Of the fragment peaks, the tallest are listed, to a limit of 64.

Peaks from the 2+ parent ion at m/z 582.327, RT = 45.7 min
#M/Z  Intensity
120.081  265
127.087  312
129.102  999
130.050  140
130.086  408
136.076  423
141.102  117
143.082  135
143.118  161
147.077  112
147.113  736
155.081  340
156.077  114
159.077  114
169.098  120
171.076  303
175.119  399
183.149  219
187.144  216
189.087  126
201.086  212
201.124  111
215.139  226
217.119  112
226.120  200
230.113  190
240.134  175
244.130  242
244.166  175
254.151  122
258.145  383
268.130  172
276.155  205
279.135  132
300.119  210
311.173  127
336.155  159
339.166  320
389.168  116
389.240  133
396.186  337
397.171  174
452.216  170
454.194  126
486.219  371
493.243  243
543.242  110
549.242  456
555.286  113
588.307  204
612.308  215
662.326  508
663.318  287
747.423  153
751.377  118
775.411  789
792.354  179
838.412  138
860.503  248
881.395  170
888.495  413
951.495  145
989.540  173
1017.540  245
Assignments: y1-H2O at 129.102, b6 at 775.411, y1 at 147.113, b5 at 662.326, b4 at 549.242, immonium Y at 136.076, b7 at 888.495, y1-NH3 at 130.086, y2-H2O at 258.145, a7 at 860.503, b8 at 1017.540, y2 at 276.155, y8-H2O at 989.540, y3 at 389.240
Likeliest peptide: RYNDLLLEK - 0.99
Modifications: none
Monoisotopic mass: 1162.6346 Da
Intensity explained: 39%
Backbone bonds with an ion: 5 of 8
Measured neutral mass: 1162.639 Da

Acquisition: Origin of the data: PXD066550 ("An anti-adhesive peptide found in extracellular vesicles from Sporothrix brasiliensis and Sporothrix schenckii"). The sample analysed here came from Sporothrix sp. EVs lyophilized, bead-lysed in 8 M urea, reduced (DTT), alkylated (iodoacetamide), trypsin-digested, stage-tip desalted; nanoLC C18 90-min gradient on Orbitrap Exploris 480, DDA with HCD. For digestion, trypsin was used. Mass spectrometer: Orbitrap Exploris 480. Fragmentation method: HCD.